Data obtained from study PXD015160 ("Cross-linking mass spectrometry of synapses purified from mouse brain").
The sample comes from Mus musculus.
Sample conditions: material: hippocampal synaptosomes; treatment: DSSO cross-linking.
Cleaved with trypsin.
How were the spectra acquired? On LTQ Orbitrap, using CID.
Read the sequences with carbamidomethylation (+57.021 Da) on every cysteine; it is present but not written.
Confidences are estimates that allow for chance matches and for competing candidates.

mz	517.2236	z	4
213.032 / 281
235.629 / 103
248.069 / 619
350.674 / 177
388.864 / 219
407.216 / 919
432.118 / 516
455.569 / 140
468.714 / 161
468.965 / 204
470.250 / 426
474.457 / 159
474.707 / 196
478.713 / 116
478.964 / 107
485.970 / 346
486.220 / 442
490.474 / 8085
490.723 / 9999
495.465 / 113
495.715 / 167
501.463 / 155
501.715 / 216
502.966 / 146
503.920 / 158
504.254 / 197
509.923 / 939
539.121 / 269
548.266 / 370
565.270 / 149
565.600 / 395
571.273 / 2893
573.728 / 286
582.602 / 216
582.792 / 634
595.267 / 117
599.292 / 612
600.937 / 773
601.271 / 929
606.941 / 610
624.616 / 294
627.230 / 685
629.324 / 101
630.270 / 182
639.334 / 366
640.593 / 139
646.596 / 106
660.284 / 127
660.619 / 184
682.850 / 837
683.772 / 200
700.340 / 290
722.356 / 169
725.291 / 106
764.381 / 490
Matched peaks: nothing assigned
Sequences that fit: unknown